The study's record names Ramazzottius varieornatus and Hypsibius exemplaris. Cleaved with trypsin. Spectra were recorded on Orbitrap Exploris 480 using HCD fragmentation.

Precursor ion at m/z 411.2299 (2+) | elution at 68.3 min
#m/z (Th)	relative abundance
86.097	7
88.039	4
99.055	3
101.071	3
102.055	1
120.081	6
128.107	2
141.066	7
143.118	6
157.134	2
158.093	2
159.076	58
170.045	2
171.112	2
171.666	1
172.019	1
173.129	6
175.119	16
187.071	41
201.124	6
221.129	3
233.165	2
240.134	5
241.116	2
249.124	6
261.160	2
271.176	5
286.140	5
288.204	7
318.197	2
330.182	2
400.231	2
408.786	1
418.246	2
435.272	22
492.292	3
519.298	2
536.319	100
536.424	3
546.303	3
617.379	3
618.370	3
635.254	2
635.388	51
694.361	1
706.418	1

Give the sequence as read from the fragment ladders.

The uncharged mass of the precursor at m/z 411.2299 (2+) is 820.445 Da.

The y ions, taken from the C-terminus, build up from water plus a proton (19.018):
y1 175.119: +156.101 = R
y2 288.204: +113.085 = L/I
y3 435.272: +147.068 = F
y4 536.319: +101.047 = T
y5 635.388: +99.069 = V
y6 706.418: +71.030 = A
Last y ion to MH+: 115.03 = D

b ladder as read from the N-terminus, with a proton (1.007) as the base:
b ion 187.071: +186.064 = tentatively W, or A + D, or E + G, order unknown
b ion 286.140: +99.069 = V

Match: DAVTFLR, calculated mass 820.444 Da. The steps do not tell L from I, so the letters chosen there are not shown by the ladders.

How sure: 99%
Assignments:
y1 175.119
y2 288.204
y3 435.272
y4 536.319
y5 635.388
y5++ 318.197
y6 706.418
b2 187.071
b3 286.140
y1-NH3 158.093
y2-NH3 271.176
y3-NH3 418.246
y4-NH3 519.298
y5-H2O 617.379
a1 88.039
a2 159.076
internal AV-CO 143.118
internal AV 171.112
internal VT-CO 173.129
internal VT 201.124
internal TF-CO 221.129
internal FL-CO 233.165
internal TF 249.124
internal FL 261.160
immonium L/I 86.097
immonium F 120.081